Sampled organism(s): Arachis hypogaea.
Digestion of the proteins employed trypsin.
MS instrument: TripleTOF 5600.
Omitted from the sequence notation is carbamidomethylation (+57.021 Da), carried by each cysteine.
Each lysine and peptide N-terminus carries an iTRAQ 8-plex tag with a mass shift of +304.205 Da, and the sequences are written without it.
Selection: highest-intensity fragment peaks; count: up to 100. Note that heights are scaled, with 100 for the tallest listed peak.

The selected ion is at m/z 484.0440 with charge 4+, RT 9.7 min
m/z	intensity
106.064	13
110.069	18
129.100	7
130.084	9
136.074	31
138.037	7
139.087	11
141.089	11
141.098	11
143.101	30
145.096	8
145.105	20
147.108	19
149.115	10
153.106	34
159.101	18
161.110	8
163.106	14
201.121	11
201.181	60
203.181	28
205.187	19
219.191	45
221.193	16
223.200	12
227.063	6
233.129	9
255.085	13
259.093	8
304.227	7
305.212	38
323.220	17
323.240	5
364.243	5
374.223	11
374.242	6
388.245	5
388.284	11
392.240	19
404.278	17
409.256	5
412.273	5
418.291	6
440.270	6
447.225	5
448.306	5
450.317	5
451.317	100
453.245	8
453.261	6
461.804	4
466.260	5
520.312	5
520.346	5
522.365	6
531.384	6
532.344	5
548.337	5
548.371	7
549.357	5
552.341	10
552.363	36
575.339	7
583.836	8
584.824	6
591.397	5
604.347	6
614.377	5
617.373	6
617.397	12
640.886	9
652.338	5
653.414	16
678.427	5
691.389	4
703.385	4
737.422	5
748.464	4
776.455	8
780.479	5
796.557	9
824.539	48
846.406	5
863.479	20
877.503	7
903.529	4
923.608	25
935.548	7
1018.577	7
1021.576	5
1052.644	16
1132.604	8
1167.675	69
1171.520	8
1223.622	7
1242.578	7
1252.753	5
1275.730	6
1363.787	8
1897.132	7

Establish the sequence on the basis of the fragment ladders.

The precursor, m/z 484.0440 with charge state 4+, has neutral mass 1932.147 Da.

y series, read from the C-terminus, beginning at water plus a proton (19.018):
y1 451.317: +432.299 = K(+304.21)
y2 552.363: +101.046 = T
y3 653.414: +101.051 = T
Mass difference, last y ion to MH+: 1279.74 = a stretch of undetermined residues

b ions, from the N-terminus, starting at a proton (1.007):
b1 392.240: +391.233 = S with the terminal +304.21
b2 824.539: +432.299 = K(+304.21)
b3 923.608: +99.069 = V
b4 1052.644: +129.036 = E
b5 1167.675: +115.031 = D

Between the cleavages of b 1167.675 and y 653.414, by the precursor mass: 113.07 = L/I

The matched peptide reads SKVEDLTTK and has a calculated mass of 1932.166 Da. The masses do not tell L from I, so that choice is not read from the ladders.

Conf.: 99%
Labelled peaks: 451.317 [y(1)]; 1167.675 [b(5)]; 824.539 [b(2)]; 305.212 [cleaved tag]; 552.363 [y(2)]; 923.608 [b(3)]; 392.240 [b(1)]; 653.414 [y(3)]; 1052.644 [b(4)]; 796.557 [a(2)]; 640.886 [b(6)++]; 1363.787 [b(7)-H2O]; 575.339 [b(5)-H2O++]; 364.243 [a(1)]